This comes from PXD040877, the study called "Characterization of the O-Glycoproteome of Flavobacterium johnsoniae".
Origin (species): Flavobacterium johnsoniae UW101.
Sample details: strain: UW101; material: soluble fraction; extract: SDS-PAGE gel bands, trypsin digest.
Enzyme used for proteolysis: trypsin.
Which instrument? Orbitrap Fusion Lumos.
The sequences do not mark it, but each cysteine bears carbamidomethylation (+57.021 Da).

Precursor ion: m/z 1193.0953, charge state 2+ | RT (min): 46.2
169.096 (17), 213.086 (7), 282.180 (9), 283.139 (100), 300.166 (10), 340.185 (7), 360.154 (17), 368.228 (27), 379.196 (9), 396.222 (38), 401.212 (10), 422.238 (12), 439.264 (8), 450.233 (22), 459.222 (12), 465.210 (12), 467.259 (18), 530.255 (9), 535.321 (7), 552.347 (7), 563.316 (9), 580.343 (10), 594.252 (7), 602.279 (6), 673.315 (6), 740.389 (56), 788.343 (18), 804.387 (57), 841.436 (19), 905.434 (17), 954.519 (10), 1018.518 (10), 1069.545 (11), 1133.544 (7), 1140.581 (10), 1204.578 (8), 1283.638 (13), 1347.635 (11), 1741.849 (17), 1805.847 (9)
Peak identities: [(282.18, "b3"), (283.14, "internal PAN"), (300.17, "y3-H2O"), (340.19, "internal PLE"), (360.15, "internal PDF"), (396.22, "internal LPAN"), (401.21, "y4-CH4SO"), (439.26, "a5"), (450.23, "b5-NH3"), (459.22, "internal PDFV"), (465.21, "y4"), (467.26, "b5"), (530.26, "y5-CH4SO"), (552.35, "a6"), (563.32, "b6-NH3"), (580.34, "b6"), (594.25, "y5"), (602.28, "internal PDFVE[Methyl]"), (673.32, "internal PDFVE[Methyl]A"), (740.39, "y7-CH4SO"), (804.39, "y7"), (841.44, "y8-CH4SO"), (905.43, "y8"), (954.52, "y9-CH4SO"), (1018.52, "y9"), (1069.55, "y10-CH4SO"), (1133.54, "y10"), (1140.58, "y11-CH4SO"), (1204.58, "y11"), (1283.64, "y12-CH4SO"), (1347.64, "y12"), (1741.85, "y16-CH4SO"), (1805.85, "y16")]
Peptide call: ALPANLPDFVE[Methyl]ADITPLEM[Oxidation]GNK
Match probability: 90%
Mods: methylation on E11 and oxidation on M19; Formula: C106H169N25O35S; Explained intensity: 86%; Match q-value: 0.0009